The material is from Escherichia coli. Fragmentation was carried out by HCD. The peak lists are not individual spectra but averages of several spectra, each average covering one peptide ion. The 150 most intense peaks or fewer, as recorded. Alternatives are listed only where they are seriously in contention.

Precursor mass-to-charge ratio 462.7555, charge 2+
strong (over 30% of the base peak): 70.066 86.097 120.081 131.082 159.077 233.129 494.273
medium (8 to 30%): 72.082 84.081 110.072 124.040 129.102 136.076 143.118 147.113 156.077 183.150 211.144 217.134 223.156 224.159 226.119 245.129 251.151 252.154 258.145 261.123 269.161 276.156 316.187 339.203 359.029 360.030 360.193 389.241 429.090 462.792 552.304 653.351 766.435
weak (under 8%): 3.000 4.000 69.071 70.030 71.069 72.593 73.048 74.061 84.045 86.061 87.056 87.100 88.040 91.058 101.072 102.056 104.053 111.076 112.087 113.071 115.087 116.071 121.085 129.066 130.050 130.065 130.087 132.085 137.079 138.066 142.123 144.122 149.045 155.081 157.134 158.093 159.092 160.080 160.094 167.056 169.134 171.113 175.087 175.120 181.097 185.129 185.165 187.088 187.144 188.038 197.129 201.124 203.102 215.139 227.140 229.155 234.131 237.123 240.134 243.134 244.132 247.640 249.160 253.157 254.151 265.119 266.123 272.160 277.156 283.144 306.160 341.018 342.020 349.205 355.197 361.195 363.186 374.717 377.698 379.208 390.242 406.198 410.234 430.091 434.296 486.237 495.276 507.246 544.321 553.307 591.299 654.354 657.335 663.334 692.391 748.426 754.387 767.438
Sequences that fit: {"SALTYLEK": "99%"}
PTMs: none
Elemental formula: C42H69N9O14
Theoretical neutral mass: 923.4964 Da
Matched intensity: 34%
Cleavages seen: 6 of 7
Residues whose order the peaks leave open: S1-A2
Fragment assignments:
74.061	immonium T
84.045	immonium E-H2O
84.081	immonium K-NH3
86.097	immonium L/I
87.100	immonium L/I M+1
102.056	immonium E
129.102	y(1)-H2O
130.087	y(1)-NH3
131.082	a(2)
132.085	a(2) M+1
136.076	immonium Y
137.079	immonium Y M+1
147.113	y(1)
159.077	b(2)
160.080	b(2) M+1
254.151	b(3)-H2O
258.145	y(2)-H2O
272.160	b(3)
276.156	y(2)
277.156	y(2) M+1
355.197	b(4)-H2O
374.717	y(6)-H2O²⁺
389.241	y(3)
390.242	y(3) M+1
406.198	internal YLE
410.234	y(7)-H2O²⁺
507.246	internal TYLE
552.304	y(4)
553.307	y(4) M+1
653.351	y(5)
654.354	y(5) M+1
748.426	y(6)-H2O
766.435	y(6)
767.438	y(6) M+1